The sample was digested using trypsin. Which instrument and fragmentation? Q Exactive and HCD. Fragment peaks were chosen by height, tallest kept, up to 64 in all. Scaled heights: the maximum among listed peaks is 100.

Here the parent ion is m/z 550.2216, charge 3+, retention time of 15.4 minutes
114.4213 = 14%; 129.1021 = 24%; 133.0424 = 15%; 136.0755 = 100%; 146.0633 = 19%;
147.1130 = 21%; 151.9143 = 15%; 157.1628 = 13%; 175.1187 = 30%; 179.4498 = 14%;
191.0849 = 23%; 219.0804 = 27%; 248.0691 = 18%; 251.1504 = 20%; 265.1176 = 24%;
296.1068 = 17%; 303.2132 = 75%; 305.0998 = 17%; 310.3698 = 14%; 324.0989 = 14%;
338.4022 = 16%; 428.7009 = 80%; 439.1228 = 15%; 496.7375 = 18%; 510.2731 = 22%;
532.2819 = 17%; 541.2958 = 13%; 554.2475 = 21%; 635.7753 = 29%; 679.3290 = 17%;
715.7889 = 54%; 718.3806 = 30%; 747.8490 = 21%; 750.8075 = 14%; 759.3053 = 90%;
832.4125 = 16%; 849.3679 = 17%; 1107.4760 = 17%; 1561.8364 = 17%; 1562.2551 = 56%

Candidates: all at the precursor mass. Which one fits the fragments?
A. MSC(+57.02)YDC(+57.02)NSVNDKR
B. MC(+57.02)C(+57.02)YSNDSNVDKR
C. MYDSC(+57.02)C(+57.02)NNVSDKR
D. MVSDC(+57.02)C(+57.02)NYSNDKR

A
Matched b and y fragment ions: 12 for A, 4 for B, 6 for C and 4 for D.

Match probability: 99%
Assigned peaks: 133.0424 Imm-C(cam), 136.0755 Imm-Y, 175.1187 y1, 191.0849 a2, 219.0804 b2, 248.0691 int. SC(+57.02), 296.1068 int. C(+57.02)Y-CO, 303.2132 y2, 324.0989 int. C(+57.02)Y, 496.7375 y8++, 532.2819 y4, 554.2475 y9++, 635.7753 y10++, 715.7889 y11++, 718.3806 y6, 759.3053 y12++, 832.4125 y7, 1107.4760 y9